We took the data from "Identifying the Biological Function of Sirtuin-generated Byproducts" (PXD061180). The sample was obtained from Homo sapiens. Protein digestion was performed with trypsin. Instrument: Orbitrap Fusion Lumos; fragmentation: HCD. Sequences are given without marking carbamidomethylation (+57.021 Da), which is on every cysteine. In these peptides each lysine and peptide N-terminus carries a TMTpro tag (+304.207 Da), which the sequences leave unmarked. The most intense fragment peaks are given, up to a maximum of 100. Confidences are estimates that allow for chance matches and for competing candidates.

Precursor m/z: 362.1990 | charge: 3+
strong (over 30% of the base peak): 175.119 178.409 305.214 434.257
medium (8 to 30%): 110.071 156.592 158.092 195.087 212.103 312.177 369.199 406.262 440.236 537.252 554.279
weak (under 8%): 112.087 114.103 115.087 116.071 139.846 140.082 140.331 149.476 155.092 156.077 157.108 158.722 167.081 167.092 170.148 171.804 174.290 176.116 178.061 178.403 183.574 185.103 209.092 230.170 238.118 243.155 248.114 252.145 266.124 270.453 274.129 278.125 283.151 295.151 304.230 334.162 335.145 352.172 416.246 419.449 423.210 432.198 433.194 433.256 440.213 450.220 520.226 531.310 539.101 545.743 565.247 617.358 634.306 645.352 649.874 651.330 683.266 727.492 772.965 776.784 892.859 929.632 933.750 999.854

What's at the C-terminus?
Arginine, written R.

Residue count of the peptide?
It has 7 residues.

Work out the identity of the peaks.
434.257,b1
175.119,y1
305.214,tag ion
369.199,y3
440.236,y4
406.262,a1
110.071,imm. H
537.252,y5-NH3
312.177,y2
195.087,internal GH
554.279,y5
158.092,y1-NH3
212.103,internal PN
156.592,y2++
634.306,y6-NH3
645.352,b3
295.151,y2-NH3
531.310,b2
352.172,y3-NH3
185.103,y3++
266.124,internal AGH
651.330,y6
423.210,y4-NH3
167.092,internal GH-CO
617.358,a3
157.108,y1-H2O
112.087,imm. R-NH3

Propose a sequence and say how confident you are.
EPNAGHR, probability 99%

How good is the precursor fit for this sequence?
Against the calculated m/z of 362.1988, the error is +0.5 ppm.